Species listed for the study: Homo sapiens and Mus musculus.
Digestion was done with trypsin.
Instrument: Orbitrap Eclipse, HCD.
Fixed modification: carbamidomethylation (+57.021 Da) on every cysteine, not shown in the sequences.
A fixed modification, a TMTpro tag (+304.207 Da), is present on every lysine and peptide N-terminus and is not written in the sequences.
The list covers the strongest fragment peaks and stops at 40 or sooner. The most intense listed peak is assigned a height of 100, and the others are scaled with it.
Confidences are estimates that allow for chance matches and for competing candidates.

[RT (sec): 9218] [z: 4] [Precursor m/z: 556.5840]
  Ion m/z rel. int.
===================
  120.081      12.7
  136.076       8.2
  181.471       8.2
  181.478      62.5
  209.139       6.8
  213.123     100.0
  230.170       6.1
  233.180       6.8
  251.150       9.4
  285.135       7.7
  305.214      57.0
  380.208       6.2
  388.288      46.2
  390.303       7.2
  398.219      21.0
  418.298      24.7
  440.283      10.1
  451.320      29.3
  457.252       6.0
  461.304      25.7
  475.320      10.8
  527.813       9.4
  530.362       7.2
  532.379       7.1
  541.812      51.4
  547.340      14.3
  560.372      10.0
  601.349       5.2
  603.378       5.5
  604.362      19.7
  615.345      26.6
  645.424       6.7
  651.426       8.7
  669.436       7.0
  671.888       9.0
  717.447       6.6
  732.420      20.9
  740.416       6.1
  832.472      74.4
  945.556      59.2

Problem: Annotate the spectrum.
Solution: 213.123 y2 +PP; 645.424 y3 +K; 418.298 b1 +I; 547.340 b2 +E; 604.362 b3 +G; 717.447 b4 +L; 832.472 b5 +D; 945.556 b6 +I; 541.812 b7++ +H; 615.345 b8++ +F; 671.888 b9++ +I; 740.416 b10++ +H; 390.303 a1; 251.150 IH internal; 285.135 HF internal; 398.219 IHF internal; 530.362 KP internal; 532.379 VK internal; 669.436 HVK internal; 120.081 immonium F; 305.214 tag ion

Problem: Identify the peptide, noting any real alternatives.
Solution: IEGLDIHFIHVKPP
Estimated probability: 99%

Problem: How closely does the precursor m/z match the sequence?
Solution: The error is -0.2 ppm relative to the theoretical m/z of 556.5841.